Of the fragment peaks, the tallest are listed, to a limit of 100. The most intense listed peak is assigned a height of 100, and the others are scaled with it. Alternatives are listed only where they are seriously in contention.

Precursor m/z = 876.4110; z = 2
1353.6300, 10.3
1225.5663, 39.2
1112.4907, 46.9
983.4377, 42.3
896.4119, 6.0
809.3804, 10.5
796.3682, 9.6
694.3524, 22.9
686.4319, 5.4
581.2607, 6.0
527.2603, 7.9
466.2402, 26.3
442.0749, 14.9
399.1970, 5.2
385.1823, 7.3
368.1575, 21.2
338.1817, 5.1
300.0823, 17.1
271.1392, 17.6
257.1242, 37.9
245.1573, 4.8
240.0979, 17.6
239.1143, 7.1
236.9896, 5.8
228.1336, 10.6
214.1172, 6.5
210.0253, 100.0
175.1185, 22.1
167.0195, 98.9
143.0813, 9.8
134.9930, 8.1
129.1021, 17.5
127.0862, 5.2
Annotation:
| m/z | ion |
|---|---|
| 175.1185 | y1 +R |
| 338.1817 | y2 +Y |
| 466.2402 | y3 +Q |
| 581.2607 | y4 +D |
| 694.3524 | y5 +L |
| 809.3804 | y6 +D |
| 896.4119 | y7 +S |
| 983.4377 | y8 +S |
| 1112.4907 | y9 +E |
| 1225.5663 | y10 +L |
| 1353.6300 | y11 +Q |
| 143.0813 | b1 +[Carbamyl]-V |
| 271.1392 | b2 +Q |
| 399.1970 | b3 +Q |
| 527.2603 | b4 +Q |
| 796.3682 | y13-18^2 |
| 257.1242 | QQ internal |
| 385.1823 | QQQ internal |
Interpretation: [Carbamyl]-VQQQLESSDLDQYR
Probability correct: 85%
Modifications: carbamylation on the N-terminus
Calculated mass: 1750.8122 Da
Explained intensity: 49%
Bond coverage: 13 of 13
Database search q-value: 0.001
Neutral mass: 1750.807 Da
Stretches of unproven order: none

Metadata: Digestion enzyme: trypsin. The spectra were recorded on Q Exactive Plus.